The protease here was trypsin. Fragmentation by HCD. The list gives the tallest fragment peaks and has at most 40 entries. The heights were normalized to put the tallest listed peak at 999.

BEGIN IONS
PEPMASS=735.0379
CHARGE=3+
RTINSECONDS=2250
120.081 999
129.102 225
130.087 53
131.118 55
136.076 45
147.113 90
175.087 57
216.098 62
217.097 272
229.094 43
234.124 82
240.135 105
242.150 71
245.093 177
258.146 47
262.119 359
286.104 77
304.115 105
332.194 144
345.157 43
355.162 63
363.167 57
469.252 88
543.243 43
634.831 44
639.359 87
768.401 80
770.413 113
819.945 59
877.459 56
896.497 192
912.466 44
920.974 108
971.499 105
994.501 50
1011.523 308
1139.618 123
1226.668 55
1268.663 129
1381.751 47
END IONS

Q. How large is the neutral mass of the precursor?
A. Applying (m/z − 1.00728) × 3 yields 2202.092 Da.

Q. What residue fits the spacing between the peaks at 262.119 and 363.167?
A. Here the gap is 101.048, a match for threonine (T) with its residue mass of 101.048.

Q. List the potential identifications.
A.
1. FNTSDVSAIEKN[Deamidated]KEGLHNAK 99%

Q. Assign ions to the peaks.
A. immonium F (120.081); b2 (262.119); y9 (1011.523); y1-H2O (129.102); y8 (896.497); b2-NH3 (245.093); y3 (332.194); y11 (1268.663); y10 (1139.618); y14²⁺ (770.413); y17²⁺ (920.974); y18²⁺ (971.499); internal TSD (304.115); internal EK-H2O (240.135); y1 (147.113); y4 (469.252); y6 (639.359); a2 (234.124); y7 (768.401); internal TSD-H2O (286.104); internal NT (216.098); y15²⁺ (819.945); b3 (363.167); y16²⁺ (877.459); y1-NH3 (130.087); y9-NH3 (994.501); internal EK (258.146); y12 (1381.751); y11²⁺ (634.831); y17-NH3²⁺ (912.466); b3-H2O (345.157)

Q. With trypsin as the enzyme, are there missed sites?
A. It contains 2, located after K11 and K13.

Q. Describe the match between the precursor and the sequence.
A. The m/z should be 735.0378 in theory, so the error is +0.1 ppm.

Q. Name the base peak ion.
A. At m/z 120.081 the ion is immonium F, which denotes the immonium ion of phenylalanine.

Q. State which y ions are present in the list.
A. y1, y3, y4, y6, y7, y8, y9, y10, y11, y12, y14, y15, y16, y17 and y18.